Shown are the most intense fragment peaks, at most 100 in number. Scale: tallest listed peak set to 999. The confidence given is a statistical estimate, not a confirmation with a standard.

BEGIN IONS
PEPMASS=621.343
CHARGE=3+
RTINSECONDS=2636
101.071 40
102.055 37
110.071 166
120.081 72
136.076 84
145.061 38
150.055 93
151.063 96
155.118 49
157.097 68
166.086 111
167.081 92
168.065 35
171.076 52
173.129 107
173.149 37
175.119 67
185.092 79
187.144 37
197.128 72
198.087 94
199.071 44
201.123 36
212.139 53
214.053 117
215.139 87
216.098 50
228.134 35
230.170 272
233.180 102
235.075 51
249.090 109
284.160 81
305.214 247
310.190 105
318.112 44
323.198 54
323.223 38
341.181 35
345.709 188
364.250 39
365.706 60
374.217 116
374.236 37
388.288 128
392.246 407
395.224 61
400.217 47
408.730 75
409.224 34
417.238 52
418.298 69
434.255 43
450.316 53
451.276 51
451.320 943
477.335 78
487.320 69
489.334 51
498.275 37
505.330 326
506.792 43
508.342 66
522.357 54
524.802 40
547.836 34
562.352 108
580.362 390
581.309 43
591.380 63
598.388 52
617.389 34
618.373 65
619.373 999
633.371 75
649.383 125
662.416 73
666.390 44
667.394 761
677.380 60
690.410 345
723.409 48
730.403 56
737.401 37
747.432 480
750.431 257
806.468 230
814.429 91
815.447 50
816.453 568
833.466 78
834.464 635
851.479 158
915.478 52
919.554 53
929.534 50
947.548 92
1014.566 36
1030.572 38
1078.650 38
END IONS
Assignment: (tmtpro)-SLNAGSLTM(ox)SEK(tmtpro) (0.99)
Chemical formula: C66[13C]14H138N16[15N]4O27S | Calculated mass: 1861.0112 Da | Explained intensity: 67% | Cleavages seen: 11 of 11 | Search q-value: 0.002 | Taxon: Homo sapiens | Observed mass: 1861.007 Da | Specificity: one end was not made by the enzyme | Order taken from the database: none
Interpreted peaks:
| m/z | ion |
|---|---|
| 102.055 | immonium E |
| 145.061 | internal-GS |
| 173.129 | internal-SL-CO |
| 187.144 | internal-LT-CO |
| 197.128 | internal-LT-H2O |
| 198.087 | internal-AGS-H2O |
| 201.123 | internal-SL |
| 215.139 | internal-LT |
| 216.098 | internal-AGS |
| 228.134 | internal-LN |
| 235.075 | internal-M(ox)S |
| 249.090 | internal-TM(ox) |
| 305.214 | whole tag |
| 364.250 | a1 |
| 392.246 | b1 |
| 451.320 | y1 |
| 477.335 | a2 |
| 487.320 | b2-H2O |
| 505.330 | b2 |
| 562.352 | y2-H2O |
| 580.362 | y2 |
| 591.380 | a3 |
| 619.373 | b3 |
| 649.383 | y3-H2O |
| 662.416 | a4 |
| 667.394 | y3 |
| 690.410 | b4 |
| 730.403 | b5-NH3 |
| 747.432 | b5 |
| 750.431 | y4-CH4SO |
| 806.468 | a6 |
| 814.429 | y4 |
| 816.453 | b6-H2O |
| 834.464 | b6 |
| 851.479 | y5-CH4SO |
| 915.478 | y5 |
| 919.554 | a7 |
| 929.534 | b7-H2O |
| 947.548 | b7 |

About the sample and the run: The sample originates from Homo sapiens. Conditions of this sample: strain: PC3; fraction: 12. Digest: trypsin. The mass spectrometer used was Q Exactive, with HCD as the fragmentation method.